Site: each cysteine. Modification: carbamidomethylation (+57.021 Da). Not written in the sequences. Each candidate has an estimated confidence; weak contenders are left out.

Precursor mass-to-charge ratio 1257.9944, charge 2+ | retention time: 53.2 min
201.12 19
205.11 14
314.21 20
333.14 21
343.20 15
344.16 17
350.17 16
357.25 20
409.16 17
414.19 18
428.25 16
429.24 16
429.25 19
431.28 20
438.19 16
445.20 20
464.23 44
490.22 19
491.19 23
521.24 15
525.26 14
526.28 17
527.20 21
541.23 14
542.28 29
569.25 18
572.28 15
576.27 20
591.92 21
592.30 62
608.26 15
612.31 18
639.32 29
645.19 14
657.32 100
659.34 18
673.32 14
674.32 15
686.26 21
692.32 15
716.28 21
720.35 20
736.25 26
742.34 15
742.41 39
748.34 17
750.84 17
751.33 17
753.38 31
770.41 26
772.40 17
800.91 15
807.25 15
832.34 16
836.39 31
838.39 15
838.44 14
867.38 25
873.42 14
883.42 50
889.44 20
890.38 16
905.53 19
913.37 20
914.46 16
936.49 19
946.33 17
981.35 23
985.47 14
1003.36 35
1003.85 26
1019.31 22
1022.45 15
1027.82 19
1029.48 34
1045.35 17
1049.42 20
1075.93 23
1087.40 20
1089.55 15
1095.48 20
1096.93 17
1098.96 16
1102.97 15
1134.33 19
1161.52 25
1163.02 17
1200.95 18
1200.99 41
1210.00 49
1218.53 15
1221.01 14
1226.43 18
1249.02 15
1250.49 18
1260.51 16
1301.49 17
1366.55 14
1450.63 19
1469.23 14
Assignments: 464.23: y4, 592.30: y5 +Q, 720.35: y6 +Q, 201.12: b2 +LS, 314.21: b3 +L, 428.25: b4 +N, 542.28: b5 +N, 657.32: b6 +D, 770.41: b7 +I, 686.26: y12-H3PO4^2, 525.26: b5-NH3, 639.32: b6-H2O, 753.38: b7-NH3, 1029.48: b9-NH3, 742.41: a7, 1249.02: precursor-H2O^2
Suggested sequence: LSLNNDIFEANS[Phospho]DS[Phospho]DQQSETK
Conf.: 0.99
Protein: M-phase phosphoprotein 8 (MPHOSPH8, Q99549) | Location: 125-145 | Species: Homo sapiens | Order not fixed by the main ion series: L1-S2, F8-D15, S18-K21

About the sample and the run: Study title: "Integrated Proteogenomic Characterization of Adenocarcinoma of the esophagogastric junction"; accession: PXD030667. Sample source (organism): Homo sapiens. Proteins were cut into peptides with trypsin. Acquisition was done on autoflex.